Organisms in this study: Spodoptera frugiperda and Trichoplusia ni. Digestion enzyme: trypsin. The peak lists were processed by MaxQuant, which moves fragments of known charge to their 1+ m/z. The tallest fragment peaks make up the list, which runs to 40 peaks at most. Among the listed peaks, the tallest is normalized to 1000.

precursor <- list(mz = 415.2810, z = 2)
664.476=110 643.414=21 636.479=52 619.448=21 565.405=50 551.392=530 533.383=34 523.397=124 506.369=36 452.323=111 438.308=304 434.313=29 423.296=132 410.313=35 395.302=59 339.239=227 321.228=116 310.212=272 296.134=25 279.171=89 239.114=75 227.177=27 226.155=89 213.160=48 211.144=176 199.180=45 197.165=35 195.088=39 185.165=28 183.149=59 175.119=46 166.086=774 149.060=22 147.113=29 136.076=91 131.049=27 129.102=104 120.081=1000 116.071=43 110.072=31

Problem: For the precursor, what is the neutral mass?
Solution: (m/z − 1.00728) × 2 = 828.547 Da.

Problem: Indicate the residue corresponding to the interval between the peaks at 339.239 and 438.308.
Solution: Peak-to-peak difference 99.069; matches valine (V), residue mass 99.068.

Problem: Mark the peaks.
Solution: y1 +F (166.086); y2 +L (279.171); b2 +KP (226.155); b3 +L (339.239); b4 +V (438.308); b5 +I (551.392); b6 +L (664.476); b3-H2O (321.228); b4-NH3++ (211.144); b5-H2O (533.383); a4 (410.313); a5 (523.397); a6 (636.479); internal LV-CO (185.165); internal IL-CO (199.180); internal LV (213.160); internal IL (227.177); internal PLV (310.212); internal PLVI (423.296); imm. F (120.081)

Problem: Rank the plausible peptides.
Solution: KPLVILF - fairly high, 95%